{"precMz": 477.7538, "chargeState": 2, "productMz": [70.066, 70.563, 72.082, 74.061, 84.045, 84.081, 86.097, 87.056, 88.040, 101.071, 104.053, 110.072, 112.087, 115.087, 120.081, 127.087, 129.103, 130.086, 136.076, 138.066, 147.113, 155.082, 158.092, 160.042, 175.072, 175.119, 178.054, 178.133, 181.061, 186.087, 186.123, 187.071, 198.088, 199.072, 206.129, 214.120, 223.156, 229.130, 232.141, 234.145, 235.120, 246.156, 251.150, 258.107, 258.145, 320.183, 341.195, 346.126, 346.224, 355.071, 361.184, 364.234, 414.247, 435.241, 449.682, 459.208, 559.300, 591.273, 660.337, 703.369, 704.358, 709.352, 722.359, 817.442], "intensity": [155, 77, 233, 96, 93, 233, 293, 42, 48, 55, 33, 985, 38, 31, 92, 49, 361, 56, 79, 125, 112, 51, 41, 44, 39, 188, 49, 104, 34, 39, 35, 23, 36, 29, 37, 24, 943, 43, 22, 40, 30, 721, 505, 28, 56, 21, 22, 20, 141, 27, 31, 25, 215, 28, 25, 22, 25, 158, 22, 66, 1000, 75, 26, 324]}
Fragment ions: 175.119 is y1+ | 246.156 is y2+ | 361.184 is y3+ | 591.273 is y5+ | 704.358 is y6+ | 817.442 is y7+ | 251.150 is b2+ | 364.234 is b3+ | 709.352 is b6+ | 158.092 is y1-NH3+ | 229.130 is y2-NH3+ | 346.224 is b3-H2O+ | 223.156 is a2+ | 187.071 is int. N[+0.9840]A | 346.126 is int. TEN[+0.9840] | 459.208 is int. LTEN[+0.9840] | 74.061 is T immonium | 84.045 is E-H2O immonium | 86.097 is L/I immonium | 110.072 is H immonium | 112.087 is R-NH3 immonium
Suggested sequence: HILTEN[+0.9840]AR
How sure: very strong, 99%
Mods: deamidation on N6 | Chemical formula: C40H67N13O14 | Calculated monoisotopic mass: 953.4930 Da | Precursor error: +0.0 ppm | Protein match: Galactokinase (galK, A0A7H8UJ71) | Taxon: Enterobacter cloacae | Observed mass: 953.493 Da | Order not fixed by the main ion series: T4-E5

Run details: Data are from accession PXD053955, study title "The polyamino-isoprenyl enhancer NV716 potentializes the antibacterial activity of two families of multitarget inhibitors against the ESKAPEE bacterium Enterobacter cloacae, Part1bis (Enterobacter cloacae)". Organism: Enterobacter cloacae. The sample: strain: ATCC 23355; material: cell lysate; extract: streptavidin enrichment of click-labelled proteins. Digestion: trypsin. Run on Q Exactive Plus. Fragment peaks have been charge-reduced to 1+ wherever their charge could be determined.